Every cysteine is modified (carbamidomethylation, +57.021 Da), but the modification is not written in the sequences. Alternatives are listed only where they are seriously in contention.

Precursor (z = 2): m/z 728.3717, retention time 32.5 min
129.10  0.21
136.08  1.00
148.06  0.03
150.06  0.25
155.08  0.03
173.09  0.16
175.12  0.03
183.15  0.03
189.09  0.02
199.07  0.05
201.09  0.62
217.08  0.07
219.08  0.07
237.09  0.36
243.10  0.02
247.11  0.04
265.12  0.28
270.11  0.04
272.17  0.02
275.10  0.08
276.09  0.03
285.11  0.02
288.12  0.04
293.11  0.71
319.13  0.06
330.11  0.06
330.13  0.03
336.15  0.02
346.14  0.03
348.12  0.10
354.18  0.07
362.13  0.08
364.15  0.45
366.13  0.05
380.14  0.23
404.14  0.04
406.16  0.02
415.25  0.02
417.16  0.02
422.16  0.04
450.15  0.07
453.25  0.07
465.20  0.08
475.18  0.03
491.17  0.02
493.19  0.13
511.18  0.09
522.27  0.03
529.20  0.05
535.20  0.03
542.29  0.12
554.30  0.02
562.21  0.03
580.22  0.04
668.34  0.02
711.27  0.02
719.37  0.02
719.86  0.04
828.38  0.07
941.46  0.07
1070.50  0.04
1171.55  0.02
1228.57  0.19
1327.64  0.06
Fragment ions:
175.12	y1
272.17	y2
554.30	y6
668.34	y7
828.38	y8
941.46	y9
1070.50	y10
1171.55	y11
1228.57	y12
1327.64	y13
719.37	precursor-H2O++
719.86	precursor-NH3++
Shortlist:
1) KVGTEICNGGPAPR: good
Chemical formula: C60H102N20O20S
Precursor mass error: -0.8 ppm
Matched intensity: 9%
Protein match: Rod cGMP-specific 3',5'-cyclic phosphodiesterase subunit beta (PDE6B, P23439)
Position in protein: 833-846
Observed mass: 1454.729 Da

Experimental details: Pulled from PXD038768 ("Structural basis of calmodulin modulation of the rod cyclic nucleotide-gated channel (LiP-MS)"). Organism(s): Bos taurus. Peptides were produced with trypsin as the protease. MS2 spectra: HCD, acquired on Orbitrap Exploris 480.